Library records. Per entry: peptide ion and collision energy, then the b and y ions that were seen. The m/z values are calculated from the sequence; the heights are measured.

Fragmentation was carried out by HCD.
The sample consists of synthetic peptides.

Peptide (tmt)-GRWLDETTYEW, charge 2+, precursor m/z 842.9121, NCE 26
205.097 [9.0] "y1"
334.140 [4.0] "y2"
429.245 [12.0] "b5++"
493.766 [6.0] "b6++"
497.203 [3.0] "y3"
544.290 [4.0] "b7++"
594.814 [14.0] "b8++"
676.346 [22.0] "b9++"
740.867 [100.0] "b10++"
742.456 [3.0] "b4"
857.483 [13.0] "b5"
1087.573 [5.0] "b7"
1188.621 [7.0] "b8"
1351.684 [12.0] "b9"
1480.727 [10.0] "b10"

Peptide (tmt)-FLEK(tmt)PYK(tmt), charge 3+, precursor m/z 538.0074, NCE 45
376.276 [32.0] "y1"
377.239 [40.0] "b1"
488.815 [8.0] "b4++"
490.323 [23.0] "b2"
497.328 [8.0] "y4++"
537.342 [1.0] "b5++"
539.339 [13.0] "y2"
561.850 [3.0] "y5++"
618.392 [9.0] "y6++"
619.365 [33.0] "b3"
636.392 [100.0] "y3"
993.650 [1.0] "y4"

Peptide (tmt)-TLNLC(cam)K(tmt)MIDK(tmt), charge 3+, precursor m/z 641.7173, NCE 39
331.218 [29.0] "b1"
376.276 [100.0] "y1"
444.302 [16.0] "b2"
491.303 [20.0] "y2"
546.846 [7.0] "y5++"
558.345 [21.0] "b3"
594.862 [15.0] "b6++"
604.387 [16.0] "y3"
626.862 [10.0] "y6++"
660.383 [15.0] "b7++"
671.429 [9.0] "b4"
683.404 [9.0] "y7++"
716.925 [7.0] "b8++"
735.427 [12.0] "y4"
740.425 [16.0] "y8++"
774.438 [33.0] "b9++"
796.967 [14.0] "y9++"
831.460 [4.0] "b5"

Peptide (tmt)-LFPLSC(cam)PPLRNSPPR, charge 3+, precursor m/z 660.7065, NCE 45
175.119 [34.0] "y1"
272.172 [6.0] "y2"
343.254 [72.0] "b1"
369.224 [20.0] "y3"
456.257 [10.0] "y4"
490.323 [100.0] "b2"
517.299 [9.0] "y9++"
570.299 [10.0] "y5"
587.375 [4.0] "b3"
597.314 [2.0] "y10++"
640.830 [2.0] "y11++"
697.372 [2.0] "y12++"
700.460 [17.0] "b4"
705.910 [3.0] "b10++"
745.898 [9.0] "y13++"
787.492 [12.0] "b5"
819.433 [6.0] "y14++"
936.537 [3.0] "y8"
947.522 [5.0] "b6"
1033.590 [4.0] "y9"
1490.790 [2.0] "y13"

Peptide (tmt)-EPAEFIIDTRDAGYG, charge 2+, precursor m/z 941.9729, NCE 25
359.213 [53.1] "b1"
527.303 [3.1] "b3"
656.345 [7.8] "b4"
701.382 [6.2] "b10++"
739.337 [100.0] "y7"
758.896 [18.8] "b11++"
762.870 [4.7] "y14++"
794.414 [3.1] "b12++"
803.414 [4.7] "b5"
822.925 [3.1] "b13++"
854.364 [4.7] "y8"
904.457 [9.4] "b14++"
916.498 [7.8] "b6"
967.448 [4.7] "y9"
1029.582 [6.2] "b7"
1080.532 [3.1] "y10"
1144.609 [60.9] "b8"
1227.600 [6.2] "y11"
1524.733 [21.9] "y14"

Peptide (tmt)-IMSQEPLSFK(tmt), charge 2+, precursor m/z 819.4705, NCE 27
343.254 [74.0] "b1"
376.276 [39.0] "y1"
410.760 [2.0] "y5++"
474.295 [44.0] "b2"
523.344 [21.0] "y2"
561.327 [20.0] "b3"
610.376 [27.0] "y3"
689.385 [28.0] "b4"
723.460 [4.0] "y4"
818.428 [100.0] "b5"
915.481 [3.0] "b6"
949.556 [19.0] "y6"
1028.565 [11.0] "b7"
1077.614 [10.0] "y7"
1115.597 [8.0] "b8"
1164.646 [19.0] "y8"
1262.665 [4.0] "b9"
1295.687 [29.0] "y9"

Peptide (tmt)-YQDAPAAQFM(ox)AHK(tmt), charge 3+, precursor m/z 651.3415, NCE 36
257.171 [35.0] "y2++"
292.690 [14.0] "y3++"
366.207 [8.0] "y4++"
376.276 [57.0] "y1"
393.234 [8.0] "b1"
439.741 [10.0] "y5++"
513.335 [55.0] "y2"
521.292 [7.0] "b2"
539.289 [4.0] "y7++"
584.372 [47.0] "y3"
623.334 [4.0] "y9++"
636.319 [66.0] "b3"
658.853 [4.0] "y10++"
707.356 [100.0] "b4"
731.407 [10.0] "y4"
804.409 [5.0] "b5"
875.446 [44.0] "b6"
878.476 [7.0] "y5"
946.483 [45.0] "b7"
1074.542 [31.0] "b8"
1221.610 [7.0] "b9"
1368.646 [1.0] "b10"